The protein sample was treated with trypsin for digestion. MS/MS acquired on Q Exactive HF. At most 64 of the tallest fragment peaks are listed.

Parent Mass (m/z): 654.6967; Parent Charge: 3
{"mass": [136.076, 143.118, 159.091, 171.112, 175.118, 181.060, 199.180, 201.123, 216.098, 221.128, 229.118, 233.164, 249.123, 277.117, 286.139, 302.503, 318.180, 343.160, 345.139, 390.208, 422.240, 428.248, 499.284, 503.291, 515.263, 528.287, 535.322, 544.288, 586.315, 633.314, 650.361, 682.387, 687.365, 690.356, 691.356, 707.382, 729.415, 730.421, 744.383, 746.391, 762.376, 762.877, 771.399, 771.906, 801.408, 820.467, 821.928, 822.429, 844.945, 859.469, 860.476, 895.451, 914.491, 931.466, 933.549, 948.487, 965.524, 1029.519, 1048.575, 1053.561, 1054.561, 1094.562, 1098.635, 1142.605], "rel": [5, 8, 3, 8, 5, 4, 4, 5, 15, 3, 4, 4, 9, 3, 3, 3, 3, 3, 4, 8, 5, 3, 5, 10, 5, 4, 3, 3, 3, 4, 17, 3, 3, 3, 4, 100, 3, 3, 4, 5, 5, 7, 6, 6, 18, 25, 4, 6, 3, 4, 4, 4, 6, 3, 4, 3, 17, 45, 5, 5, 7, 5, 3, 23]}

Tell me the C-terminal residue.
It is arginine (R).

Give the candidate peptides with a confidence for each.
KGELASTGGIDLIGFINTR - secure

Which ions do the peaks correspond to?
{"175.118": "y1", "201.123": "ID-CO internal", "216.098": "NT internal", "229.118": "ID internal", "286.139": "GID internal", "343.160": "GGID internal", "390.208": "y3", "428.248": "b4", "499.284": "b5", "503.291": "y4", "515.263": "b11^2", "586.315": "b6", "650.361": "y5", "687.365": "b7", "690.356": "y6-NH3", "707.382": "y6", "744.383": "b8", "801.408": "b9", "820.467": "y7", "914.491": "b10", "933.549": "y8", "1029.519": "b11", "1048.575": "y9", "1142.605": "b12"}
Probably mixed in: VAFTGSTEIGHLIMQAAGR (3+, m/z 653.68): b2 171.112, b3 318.180, y6 633.314, y7 746.391, y10 1053.561